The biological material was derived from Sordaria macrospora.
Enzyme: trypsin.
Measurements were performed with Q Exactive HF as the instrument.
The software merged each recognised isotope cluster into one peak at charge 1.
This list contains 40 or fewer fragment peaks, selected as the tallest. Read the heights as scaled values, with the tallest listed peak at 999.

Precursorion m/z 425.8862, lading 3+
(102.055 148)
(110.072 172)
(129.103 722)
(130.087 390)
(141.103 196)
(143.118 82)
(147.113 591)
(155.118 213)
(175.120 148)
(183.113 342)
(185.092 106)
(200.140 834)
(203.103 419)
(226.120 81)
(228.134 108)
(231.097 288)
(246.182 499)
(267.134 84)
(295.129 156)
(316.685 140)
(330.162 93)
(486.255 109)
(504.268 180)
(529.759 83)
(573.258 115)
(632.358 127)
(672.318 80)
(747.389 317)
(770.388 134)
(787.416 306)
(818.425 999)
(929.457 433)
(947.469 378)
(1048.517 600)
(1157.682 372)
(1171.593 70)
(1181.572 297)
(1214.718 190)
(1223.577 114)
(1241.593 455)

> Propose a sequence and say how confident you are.
- NLTEADKEEVK (confidence 0.99)

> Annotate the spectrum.
102.055 immonium E; 129.103 y1-H2O; 130.087 y1-NH3; 147.113 y1; 200.140 a2; 203.103 int(TE-CO); 228.134 b2; 231.097 int(TE); 246.182 y2; 316.685 y5^2; 486.255 y4-H2O; 504.268 y4; 632.358 y5; 747.389 y6; 818.425 y7; 929.457 y8-H2O; 947.469 y8; 1048.517 y9

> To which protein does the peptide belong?
Kinesin-like protein (SMACR_04781, A0A8S9A8R2), residues 658 to 668.

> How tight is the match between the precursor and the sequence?
Calculated m/z 425.8857 implies an error of +1.1 ppm.

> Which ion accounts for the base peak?
The ion at m/z 818.425 is y7, corresponding to the last 7 residues (ADKEEVK), charge 1+.